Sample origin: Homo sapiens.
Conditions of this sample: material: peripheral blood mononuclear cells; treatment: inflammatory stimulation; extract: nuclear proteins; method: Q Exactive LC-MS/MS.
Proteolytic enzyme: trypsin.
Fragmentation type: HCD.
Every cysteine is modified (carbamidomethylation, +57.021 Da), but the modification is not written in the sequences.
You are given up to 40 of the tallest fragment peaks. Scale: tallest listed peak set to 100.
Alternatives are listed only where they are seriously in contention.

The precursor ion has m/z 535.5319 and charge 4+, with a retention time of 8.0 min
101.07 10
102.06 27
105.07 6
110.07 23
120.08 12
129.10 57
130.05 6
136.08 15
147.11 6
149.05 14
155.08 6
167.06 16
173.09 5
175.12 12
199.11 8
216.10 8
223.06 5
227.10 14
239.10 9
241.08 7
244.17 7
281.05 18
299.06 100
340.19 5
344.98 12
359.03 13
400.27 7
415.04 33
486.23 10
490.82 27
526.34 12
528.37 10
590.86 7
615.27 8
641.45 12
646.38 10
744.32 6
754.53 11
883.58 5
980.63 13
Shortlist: {"KNQDEESQEAPELLKRPK": "very strong"}
PTMs: none; Calculated monoisotopic mass: 2138.0968 Da; Precursor error: +0.8 ppm; Share of listed intensity explained: 41%; Bonds covered: 12 of 17; Observed mass: 2138.098 Da; Residues the ladder does not order: K1-D4, S7-Q8
Assigned peaks:
Imm-Q 101.07
Imm-E 102.06
y1-18 129.10
y1 147.11
y2 244.17
internal-PEL 340.19
y3 400.27
b4 486.23
y8(2+) 490.82
y9(2+) 526.34
y4 528.37
y10(2+) 590.86
y5 641.45
y11-17(2+) 646.38
b6 744.32
y6 754.53
y7 883.58
y8 980.63